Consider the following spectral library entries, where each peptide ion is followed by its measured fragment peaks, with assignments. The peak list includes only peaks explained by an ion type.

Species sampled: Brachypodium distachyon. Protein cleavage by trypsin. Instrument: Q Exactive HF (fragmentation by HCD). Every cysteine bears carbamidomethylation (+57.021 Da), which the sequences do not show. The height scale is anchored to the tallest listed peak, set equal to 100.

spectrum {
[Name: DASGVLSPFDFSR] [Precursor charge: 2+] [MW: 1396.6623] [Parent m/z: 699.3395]
mass  abundance  assignment
120.081  100  imm F
129.102  44  int(GV-CO)
145.060  7  int(SG)
157.097  6  int(GV)
159.077  27  a2
175.119  10  y1
187.071  26  b2
201.122  5  int(LS)
217.133  11  int(PF-CO)
226.118  6  int(SGV-H2O)
244.130  19  int(SGV)
245.129  15  int(PF)
256.093  7  b3-H2O
274.103  6  b3
313.114  40  b4-H2O
315.165  7  int(ASGV)
331.125  33  b4
357.216  7  int(SGVL)
360.156  5  int(PFD)
402.197  15  a5
409.219  21  y3
412.180  7  b5-H2O
430.193  20  b5
768.368  45  y6
855.400  66  y7
968.482  66  y8
1124.564  11  y10
}
P(correct): 99%

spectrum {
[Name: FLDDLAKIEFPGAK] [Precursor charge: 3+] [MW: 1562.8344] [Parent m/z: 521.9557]
mass  abundance  assignment
120.081  100  imm F
129.102  23  y1-H2O
130.086  5  y1-NH3
147.113  7  y1
155.081  2  int(PG)
200.139  6  y2-H2O
201.123  3  y2-NH3
203.066  1  int(DD-CO)
218.150  3  y2
226.119  3  int(PGA)
229.119  3  int(LD)
231.061  4  int(DD)
233.165  32  a2
261.160  5  b2
275.172  2  y3
300.155  2  int(DLA)
344.145  17  int(LDD)
354.215  1  y4-H2O
372.224  22  y4
376.189  1  b3
415.185  4  int(DDLA)
445.262  2  y8²⁺
519.293  8  y5
630.331  1  y6-H2O
648.333  7  y6
652.346  4  y12²⁺
708.891  2  y13²⁺
761.419  12  y7
889.518  6  y8
960.551  6  y9
}
P(correct): 99%